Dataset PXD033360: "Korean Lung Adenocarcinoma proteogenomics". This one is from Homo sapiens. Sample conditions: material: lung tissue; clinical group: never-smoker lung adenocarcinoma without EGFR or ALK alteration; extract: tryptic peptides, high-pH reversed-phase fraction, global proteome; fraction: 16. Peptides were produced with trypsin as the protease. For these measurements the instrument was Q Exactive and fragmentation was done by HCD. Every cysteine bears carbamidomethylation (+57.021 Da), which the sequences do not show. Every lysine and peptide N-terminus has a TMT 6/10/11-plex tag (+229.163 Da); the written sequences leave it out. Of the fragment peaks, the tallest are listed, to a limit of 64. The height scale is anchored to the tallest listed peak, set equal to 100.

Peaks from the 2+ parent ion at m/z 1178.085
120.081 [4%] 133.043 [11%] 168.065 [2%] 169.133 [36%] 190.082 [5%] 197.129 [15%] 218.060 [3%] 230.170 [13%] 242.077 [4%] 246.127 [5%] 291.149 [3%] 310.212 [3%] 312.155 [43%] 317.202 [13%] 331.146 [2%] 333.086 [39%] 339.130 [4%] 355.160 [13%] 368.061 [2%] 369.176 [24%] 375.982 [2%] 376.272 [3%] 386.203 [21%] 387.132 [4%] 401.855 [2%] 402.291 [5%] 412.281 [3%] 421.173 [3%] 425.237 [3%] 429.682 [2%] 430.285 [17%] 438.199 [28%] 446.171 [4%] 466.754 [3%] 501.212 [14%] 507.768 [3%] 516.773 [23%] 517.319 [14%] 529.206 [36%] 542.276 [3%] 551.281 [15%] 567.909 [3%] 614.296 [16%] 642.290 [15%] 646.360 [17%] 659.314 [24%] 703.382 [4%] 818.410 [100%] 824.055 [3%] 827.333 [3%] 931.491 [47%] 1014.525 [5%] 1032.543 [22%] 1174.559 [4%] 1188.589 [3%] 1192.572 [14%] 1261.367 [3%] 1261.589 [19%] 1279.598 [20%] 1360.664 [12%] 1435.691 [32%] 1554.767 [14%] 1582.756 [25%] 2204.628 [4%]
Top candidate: SLSEGDITCSVGFIPVDGCI, good
Monoisotopic mass: 2354.1337 Da; Share of listed intensity explained: 74%; Cleavages seen: 12 of 19; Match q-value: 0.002; Peptide ends: one end was not made by the enzyme
Annotated peaks: 317.202 = b1, 430.285 = b2, 517.319 = b3, 646.360 = b4, 703.382 = b5, 818.410 = b6, 931.491 = b7, 1032.543 = b8, 1192.572 = b9, 1279.598 = b10, 1435.691 = b12, 1582.756 = b13, 331.146 = y3-H2O, 446.171 = y4-H2O, 642.290 = y6-H2O, 1014.525 = b8-H2O, 1174.559 = b9-H2O, 1261.589 = b10-H2O, 1360.664 = b11-H2O, 402.291 = a2, 1554.767 = a13, 169.133 = int(PV-CO), 197.129 = int(PV), 218.060 = int(GC), 310.212 = int(IPV), 312.155 = int(PVD), 333.086 = int(DGC), 369.176 = int(PVDG), 425.237 = int(IPVD), 529.206 = int(PVDGC), 120.081 = imm. F, 133.043 = imm. C(cam), 230.170 = cleaved tag